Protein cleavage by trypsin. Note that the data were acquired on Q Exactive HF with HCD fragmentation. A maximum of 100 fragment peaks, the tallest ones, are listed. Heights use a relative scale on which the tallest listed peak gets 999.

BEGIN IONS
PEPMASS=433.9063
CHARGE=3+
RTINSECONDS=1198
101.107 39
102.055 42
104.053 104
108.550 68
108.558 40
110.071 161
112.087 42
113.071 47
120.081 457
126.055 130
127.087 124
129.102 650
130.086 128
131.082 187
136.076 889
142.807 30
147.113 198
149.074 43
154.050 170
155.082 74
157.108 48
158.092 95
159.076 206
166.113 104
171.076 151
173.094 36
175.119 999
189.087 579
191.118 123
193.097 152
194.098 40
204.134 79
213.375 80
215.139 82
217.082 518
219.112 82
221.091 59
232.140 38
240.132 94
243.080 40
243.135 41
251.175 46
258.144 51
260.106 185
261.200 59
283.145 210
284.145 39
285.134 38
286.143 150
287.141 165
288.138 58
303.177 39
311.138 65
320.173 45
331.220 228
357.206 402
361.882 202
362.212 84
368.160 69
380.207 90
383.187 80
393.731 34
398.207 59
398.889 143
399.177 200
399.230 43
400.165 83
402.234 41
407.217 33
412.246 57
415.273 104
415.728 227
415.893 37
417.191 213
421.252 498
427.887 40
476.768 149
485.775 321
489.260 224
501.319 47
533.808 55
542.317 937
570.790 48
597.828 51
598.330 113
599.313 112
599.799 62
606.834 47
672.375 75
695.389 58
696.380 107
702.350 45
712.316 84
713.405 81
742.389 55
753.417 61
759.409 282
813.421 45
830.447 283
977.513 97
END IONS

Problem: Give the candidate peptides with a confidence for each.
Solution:
1) SELEKPGLDRR	99%

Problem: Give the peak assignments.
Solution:
175.119	y1
331.220	y2
166.113	y2 2+
713.405	y6
357.206	y6 2+
421.252	y7 2+
485.775	y8 2+
542.317	y9 2+
361.882	y9 3+
606.834	y10 2+
217.082	b2
157.108	y1-H2O
158.092	y1-NH3
695.389	y6-H2O
696.380	y6-NH3
412.246	y7-H2O 2+
476.768	y8-H2O 2+
533.808	y9-NH3 2+
597.828	y10-H2O 2+
598.330	y10-NH3 2+
189.087	a2
101.107	Imm-K
102.055	Imm-E
112.087	Imm-R-NH3
Probably mixed in: TGYFASNRPTGK/3 at m/z 433.55, with y1 147.113, b2 159.076, y2 204.134, y4 402.234, y6 672.375, y7 759.409, y8 830.447, y9 977.513